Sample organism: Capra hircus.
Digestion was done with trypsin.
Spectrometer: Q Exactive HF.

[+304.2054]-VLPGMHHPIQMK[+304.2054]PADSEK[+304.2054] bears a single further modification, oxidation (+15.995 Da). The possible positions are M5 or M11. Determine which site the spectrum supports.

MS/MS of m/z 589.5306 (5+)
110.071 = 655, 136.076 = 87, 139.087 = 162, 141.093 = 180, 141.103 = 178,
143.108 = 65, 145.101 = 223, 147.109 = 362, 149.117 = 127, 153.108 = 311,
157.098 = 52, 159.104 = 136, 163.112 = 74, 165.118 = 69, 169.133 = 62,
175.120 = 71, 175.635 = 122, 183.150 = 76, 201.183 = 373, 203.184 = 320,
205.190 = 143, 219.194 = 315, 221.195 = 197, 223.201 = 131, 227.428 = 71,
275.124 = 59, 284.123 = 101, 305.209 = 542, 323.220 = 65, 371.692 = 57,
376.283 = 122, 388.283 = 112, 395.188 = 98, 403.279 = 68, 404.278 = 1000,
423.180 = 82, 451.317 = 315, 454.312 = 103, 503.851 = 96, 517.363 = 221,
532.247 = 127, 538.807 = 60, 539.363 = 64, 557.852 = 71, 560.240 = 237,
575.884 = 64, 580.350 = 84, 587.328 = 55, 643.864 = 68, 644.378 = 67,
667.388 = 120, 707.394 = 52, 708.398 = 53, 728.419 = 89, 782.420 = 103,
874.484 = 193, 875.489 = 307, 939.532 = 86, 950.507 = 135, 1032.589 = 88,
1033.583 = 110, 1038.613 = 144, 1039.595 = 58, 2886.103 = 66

Placement on M11 fits b(7)++ at 538.807, b(9)++ at 643.864 and b(6) at 939.532; placement on M5 does not. The modification is assigned to M11: [+304.2054]-VLPGMHHPIQM[+15.9949]K[+304.2054]PADSEK[+304.2054].

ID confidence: very high, 99%
Explained peaks:
b(1): 404.28
Imm-H: 110.07
intact tag: 305.21
y(1): 451.32
PGMHH internal: 560.24
b(2): 517.36
y(6): 950.51
a(1): 376.28
y(3): 667.39
y(4): 782.42
PAD internal: 284.12
b(6): 939.53
y(2): 580.35
PGMH internal: 423.18
b(9)++: 643.86
b(7)++: 538.81
b(8)++: 587.33
QM[+15.9949]K[+304.2054] internal: 708.40